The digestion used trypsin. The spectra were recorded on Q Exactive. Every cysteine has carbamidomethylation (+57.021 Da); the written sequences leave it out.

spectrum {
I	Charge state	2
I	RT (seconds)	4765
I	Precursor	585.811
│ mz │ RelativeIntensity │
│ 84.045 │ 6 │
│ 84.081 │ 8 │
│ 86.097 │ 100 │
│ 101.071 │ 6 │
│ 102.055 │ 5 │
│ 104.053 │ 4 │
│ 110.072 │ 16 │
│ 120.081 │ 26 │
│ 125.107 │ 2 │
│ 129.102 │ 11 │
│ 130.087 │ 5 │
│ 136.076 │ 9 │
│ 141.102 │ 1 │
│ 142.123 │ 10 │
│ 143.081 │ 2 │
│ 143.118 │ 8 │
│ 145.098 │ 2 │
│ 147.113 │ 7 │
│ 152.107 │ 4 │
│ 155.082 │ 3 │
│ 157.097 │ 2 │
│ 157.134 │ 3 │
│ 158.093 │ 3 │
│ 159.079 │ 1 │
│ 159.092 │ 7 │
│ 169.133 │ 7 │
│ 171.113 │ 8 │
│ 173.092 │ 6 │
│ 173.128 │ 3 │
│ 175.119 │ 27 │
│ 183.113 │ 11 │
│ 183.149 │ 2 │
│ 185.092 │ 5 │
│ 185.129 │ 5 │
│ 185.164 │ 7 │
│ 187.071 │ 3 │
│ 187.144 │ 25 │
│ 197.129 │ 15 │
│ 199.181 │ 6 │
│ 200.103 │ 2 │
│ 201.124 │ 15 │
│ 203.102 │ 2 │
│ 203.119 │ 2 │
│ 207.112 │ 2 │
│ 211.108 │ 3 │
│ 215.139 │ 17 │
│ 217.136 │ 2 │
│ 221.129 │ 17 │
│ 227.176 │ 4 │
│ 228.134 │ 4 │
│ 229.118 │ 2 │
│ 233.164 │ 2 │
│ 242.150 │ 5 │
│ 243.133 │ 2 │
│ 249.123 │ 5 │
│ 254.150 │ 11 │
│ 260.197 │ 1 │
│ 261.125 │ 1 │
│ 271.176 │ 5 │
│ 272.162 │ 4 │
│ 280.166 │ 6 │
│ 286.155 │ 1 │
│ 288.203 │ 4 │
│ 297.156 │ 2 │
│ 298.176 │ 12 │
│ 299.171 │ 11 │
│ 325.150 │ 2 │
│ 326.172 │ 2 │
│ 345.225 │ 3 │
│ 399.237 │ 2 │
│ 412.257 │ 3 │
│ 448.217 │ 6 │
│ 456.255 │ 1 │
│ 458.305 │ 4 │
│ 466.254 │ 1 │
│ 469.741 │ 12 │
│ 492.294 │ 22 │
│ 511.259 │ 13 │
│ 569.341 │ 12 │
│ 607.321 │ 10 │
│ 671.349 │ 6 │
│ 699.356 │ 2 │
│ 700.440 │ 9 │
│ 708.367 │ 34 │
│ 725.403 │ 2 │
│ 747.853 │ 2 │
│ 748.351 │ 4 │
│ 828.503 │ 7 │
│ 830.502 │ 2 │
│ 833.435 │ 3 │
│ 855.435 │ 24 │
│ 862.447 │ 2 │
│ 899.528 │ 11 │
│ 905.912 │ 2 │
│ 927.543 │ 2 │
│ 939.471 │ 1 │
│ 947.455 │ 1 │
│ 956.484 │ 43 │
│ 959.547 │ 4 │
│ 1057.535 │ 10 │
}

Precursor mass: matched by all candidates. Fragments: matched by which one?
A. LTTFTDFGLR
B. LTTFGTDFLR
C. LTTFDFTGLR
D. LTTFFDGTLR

(A)

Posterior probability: 99%
Labelled peaks: y1 175.119; y2 288.203; y3 345.225; y4 492.294; y5 607.321; y6 708.367; y7 855.435; y8 956.484; y9 1057.535; b2 215.139; y1-NH3 158.093; y2-NH3 271.176; y8-H2O(2+) 469.741; b2-H2O 197.129; b3-H2O 298.176; a2 187.144; internal GL-CO 143.118; internal GL 171.113; internal TT-H2O 185.092; internal TT 203.102; internal TF-CO 221.129; internal TF 249.123; imm(L/I) 86.097; imm(F) 120.081